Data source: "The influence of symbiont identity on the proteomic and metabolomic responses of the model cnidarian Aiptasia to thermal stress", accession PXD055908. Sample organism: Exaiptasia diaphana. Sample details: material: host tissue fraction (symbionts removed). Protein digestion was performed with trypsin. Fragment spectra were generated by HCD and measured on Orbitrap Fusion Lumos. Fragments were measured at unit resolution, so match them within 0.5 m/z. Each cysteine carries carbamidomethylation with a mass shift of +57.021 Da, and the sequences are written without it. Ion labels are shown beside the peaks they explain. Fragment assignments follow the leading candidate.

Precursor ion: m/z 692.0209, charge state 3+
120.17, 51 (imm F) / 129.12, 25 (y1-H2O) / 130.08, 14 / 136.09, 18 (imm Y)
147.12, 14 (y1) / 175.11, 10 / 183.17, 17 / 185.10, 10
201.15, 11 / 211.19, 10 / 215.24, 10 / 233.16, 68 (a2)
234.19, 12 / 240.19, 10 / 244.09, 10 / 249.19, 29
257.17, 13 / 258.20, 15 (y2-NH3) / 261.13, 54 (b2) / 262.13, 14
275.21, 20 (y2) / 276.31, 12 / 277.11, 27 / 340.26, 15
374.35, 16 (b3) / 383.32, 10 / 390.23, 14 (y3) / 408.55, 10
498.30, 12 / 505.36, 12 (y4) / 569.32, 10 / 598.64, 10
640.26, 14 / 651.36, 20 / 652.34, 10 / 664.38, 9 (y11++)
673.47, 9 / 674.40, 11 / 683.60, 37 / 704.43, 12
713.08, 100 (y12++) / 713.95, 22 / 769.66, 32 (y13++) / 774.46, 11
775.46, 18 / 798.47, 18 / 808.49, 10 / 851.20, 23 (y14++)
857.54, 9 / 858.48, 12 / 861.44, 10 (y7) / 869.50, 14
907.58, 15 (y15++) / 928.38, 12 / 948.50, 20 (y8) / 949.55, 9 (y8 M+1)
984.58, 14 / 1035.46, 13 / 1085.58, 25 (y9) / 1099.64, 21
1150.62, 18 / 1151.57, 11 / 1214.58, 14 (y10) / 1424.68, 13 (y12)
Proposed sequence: LFIYLPIEHSENIDDQK
How sure: 0.99
Other candidates: none in contention
Mods: none; Molecular formula: C95H144N22O30; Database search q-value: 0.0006; From protein: DUF924-domain-containing protein (A0A913Y268); Location: 114-130; Measured neutral mass: 2073.041 Da; Order not fixed by the main ion series: L1-F2, E11-I13